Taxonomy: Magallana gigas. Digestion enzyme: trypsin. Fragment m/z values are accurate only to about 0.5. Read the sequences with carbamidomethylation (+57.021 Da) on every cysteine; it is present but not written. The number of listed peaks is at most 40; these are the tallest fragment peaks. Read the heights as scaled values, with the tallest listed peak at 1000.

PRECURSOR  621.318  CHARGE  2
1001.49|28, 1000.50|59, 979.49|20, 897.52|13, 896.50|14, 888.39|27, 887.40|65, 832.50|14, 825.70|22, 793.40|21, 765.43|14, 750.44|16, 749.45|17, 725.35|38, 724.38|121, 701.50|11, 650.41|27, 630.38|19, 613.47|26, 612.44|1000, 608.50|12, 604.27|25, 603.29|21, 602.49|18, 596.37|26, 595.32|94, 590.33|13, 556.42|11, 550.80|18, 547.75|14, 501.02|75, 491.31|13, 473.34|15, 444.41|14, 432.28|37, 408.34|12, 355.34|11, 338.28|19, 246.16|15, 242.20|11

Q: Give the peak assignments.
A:
432.28 → y3
501.02 → y7 2+
595.32 → y4
596.37 → y4 iso1
612.44 → precursor-H2O 2+
724.38 → y5
725.35 → y5 iso1
793.40 → b6-NH3
887.40 → y6
888.39 → y6 iso1
1000.50 → y7
1001.49 → y7 iso1

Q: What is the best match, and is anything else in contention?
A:
#1 QILYEYWAR, probability 0.99

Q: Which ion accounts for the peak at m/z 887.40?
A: The peak at m/z 887.40 belongs to y6, i.e. the last 6 residues (YEYWAR), charge 1+.